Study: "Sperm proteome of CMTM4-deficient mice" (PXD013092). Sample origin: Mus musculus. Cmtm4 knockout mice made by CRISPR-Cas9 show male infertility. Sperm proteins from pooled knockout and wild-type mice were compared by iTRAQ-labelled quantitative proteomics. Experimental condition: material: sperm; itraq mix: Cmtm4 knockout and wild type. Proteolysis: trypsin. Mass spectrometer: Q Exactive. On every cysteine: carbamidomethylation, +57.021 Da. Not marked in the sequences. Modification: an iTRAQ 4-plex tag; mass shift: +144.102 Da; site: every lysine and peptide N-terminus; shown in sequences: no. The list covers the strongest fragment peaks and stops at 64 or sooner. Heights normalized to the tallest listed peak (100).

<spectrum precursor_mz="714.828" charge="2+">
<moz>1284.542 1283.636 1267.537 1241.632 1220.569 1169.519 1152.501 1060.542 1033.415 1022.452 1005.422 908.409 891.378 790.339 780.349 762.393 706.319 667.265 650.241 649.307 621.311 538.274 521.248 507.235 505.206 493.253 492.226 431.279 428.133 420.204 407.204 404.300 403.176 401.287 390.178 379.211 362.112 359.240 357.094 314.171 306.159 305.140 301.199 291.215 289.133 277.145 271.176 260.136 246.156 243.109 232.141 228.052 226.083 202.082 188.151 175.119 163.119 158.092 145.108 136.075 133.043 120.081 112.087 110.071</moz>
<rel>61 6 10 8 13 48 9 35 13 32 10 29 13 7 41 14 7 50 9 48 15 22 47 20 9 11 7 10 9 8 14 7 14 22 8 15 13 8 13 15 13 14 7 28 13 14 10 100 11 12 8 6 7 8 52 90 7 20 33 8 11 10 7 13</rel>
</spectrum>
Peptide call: DFNQICSNMR
Probability: 99%
Mods: only the fixed ones | Molecular formula: C55[13C]3H93N18[15N]O19S2 | Theoretical neutral mass: 1427.6408 Da | Explained intensity: 64% | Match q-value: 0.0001 | Protein's organism: Mus musculus | Neutral mass: 1427.641 Da | Termini: one end was not made by the enzyme | Stretches of unproven order: none
Explained peaks: Imm-R-NH3 112.087; Imm-F 120.081; Imm-C(cam) 133.043; cleaved tag 145.108; y1-NH3+ 158.092; y1+ 175.119; int SN 202.082; a1+ 232.141; int NQ 243.109; b1+ 260.136; y2-NH3+ 289.133; y2+ 306.159; int CSN 362.112; a2+ 379.211; int FNQ 390.178; y3-NH3+ 403.176; b2+ 407.204; y3+ 420.204; a3+ 493.253; y4+ 507.235; b3+ 521.248; a4+ 621.311; b4+ 649.307; y5-NH3+ 650.241; y5+ 667.265; precursor-NH3++ 706.319; b5+ 762.393; y6+ 780.349; y7-NH3+ 891.378; y7+ 908.409; y8-NH3+ 1005.422; y8+ 1022.452; y9-NH3+ 1152.501; y9+ 1169.519